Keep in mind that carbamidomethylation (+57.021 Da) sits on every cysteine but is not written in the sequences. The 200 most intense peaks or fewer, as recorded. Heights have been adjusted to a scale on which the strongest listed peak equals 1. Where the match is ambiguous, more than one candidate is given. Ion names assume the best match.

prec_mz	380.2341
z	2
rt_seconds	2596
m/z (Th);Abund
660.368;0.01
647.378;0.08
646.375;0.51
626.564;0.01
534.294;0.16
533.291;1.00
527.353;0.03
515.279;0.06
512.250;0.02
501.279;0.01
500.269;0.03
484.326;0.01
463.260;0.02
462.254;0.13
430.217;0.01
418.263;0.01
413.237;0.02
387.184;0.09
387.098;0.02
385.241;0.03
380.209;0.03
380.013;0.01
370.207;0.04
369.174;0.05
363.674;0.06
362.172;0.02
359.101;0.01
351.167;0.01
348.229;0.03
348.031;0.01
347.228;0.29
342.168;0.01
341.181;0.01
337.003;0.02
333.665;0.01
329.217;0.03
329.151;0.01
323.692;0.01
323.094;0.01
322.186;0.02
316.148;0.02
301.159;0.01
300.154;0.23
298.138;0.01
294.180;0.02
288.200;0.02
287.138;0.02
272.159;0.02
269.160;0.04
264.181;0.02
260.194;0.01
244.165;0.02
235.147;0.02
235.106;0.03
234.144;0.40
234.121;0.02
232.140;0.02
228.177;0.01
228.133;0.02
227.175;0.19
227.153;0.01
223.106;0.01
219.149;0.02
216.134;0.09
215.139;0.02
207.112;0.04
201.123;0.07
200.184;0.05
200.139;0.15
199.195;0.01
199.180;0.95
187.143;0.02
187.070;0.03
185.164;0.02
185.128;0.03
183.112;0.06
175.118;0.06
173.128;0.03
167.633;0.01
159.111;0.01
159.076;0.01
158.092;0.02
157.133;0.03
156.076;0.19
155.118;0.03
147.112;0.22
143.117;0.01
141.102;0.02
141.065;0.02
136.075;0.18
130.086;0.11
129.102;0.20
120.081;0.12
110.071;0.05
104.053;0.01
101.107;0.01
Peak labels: y1 +K = 147.112; y2 +S = 234.144; y3 +L = 347.228; y4 +D = 462.254; y5 +A = 533.291; y6 +L = 646.375; y6(2+) = 323.692; b2 +LL = 227.175; b4 +AD = 413.237; y1-H2O = 129.102; y1-NH3 = 130.086; y2-H2O = 216.134; y3-H2O = 329.217; y5-H2O = 515.279; a2 = 199.180; a4 = 385.241; int LA-CO = 157.133; int AD-CO = 159.076; int LS-CO = 173.128; int LS-H2O = 183.112; int LA = 185.128; int AD = 187.070; int LS = 201.123; int DLS-H2O = 298.138; int LAD = 300.154; int DLS = 316.148; int ADLS = 387.184; immonium K = 101.107; a2 13C = 200.184; b2 13C = 228.177; y2 13C = 235.147; int LAD 13C = 301.159; y3 13C = 348.229; y4 13C = 463.260; y5 13C = 534.294; y6 13C = 647.378
Assignment: LLADLSK
Reliability: 0.99
Modified residues: none
Error: -0.2 ppm
Matched intensity: 74%
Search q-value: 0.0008
Order not fixed by the main ion series: none

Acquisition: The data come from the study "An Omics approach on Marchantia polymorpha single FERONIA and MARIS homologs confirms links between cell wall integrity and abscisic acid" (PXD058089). Taxonomy: Marchantia polymorpha. Experimental condition: run type: fraction series; material: thallus with rhizoids; pooled conditions: Tak-1, Tak-2, Mpfer-1, Mpmri-1; extract: strong cation exchange fractionation; fraction: SCX fraction 6. Protein cleavage by trypsin. These are HCD spectra acquired on Q Exactive Plus.